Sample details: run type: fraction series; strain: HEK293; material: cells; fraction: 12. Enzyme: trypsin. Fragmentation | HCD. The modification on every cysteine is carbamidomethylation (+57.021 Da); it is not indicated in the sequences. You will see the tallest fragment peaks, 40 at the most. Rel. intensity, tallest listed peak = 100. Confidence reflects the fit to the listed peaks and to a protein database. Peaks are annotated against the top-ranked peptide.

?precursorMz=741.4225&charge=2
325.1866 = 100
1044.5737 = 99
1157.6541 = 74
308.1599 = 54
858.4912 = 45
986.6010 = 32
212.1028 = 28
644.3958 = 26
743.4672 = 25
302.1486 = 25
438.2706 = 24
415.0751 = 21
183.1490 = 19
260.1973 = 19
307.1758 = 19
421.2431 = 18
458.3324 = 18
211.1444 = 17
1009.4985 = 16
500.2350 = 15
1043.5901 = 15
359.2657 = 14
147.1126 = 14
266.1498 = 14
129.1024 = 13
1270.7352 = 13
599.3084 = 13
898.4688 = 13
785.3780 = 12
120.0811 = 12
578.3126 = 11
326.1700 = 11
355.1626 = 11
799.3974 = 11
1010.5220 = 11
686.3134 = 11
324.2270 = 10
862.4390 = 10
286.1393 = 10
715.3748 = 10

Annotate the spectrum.
y1 +K = 147.1126; y2 +I = 260.1973; y3 +V = 359.2657; y4 +V = 458.3324; y6 +AD = 644.3958; y7 +V = 743.4672; y8 +N[Deamidated] = 858.4912; y9 +W = 1044.5737; y10 +L = 1157.6541; y11 +I = 1270.7352; b2 +NP = 212.1028; b3 +I = 325.1866; b4 +L = 438.2706; y1-18 = 129.1024; b3-18 = 307.1758; b3-17 = 308.1599; b4-17 = 421.2431; internal-PI-28 = 183.1490; internal-PI = 211.1444; internal-N[Deamidated]VA = 286.1393; internal-PIL = 324.2270

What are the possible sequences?
NPILWN[Deamidated]VADVVIK - 0.99

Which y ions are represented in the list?
y1, y2, y3, y4, y6, y7, y8, y9, y10 and y11.

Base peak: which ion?
The signal at m/z 325.1866 is annotated b3: the first 3 residues (NPI), charge 1+.

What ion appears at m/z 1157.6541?
m/z 1157.6541 is assigned as y10, that is, the last 10 residues (LWNVADVVIK), charge 1+.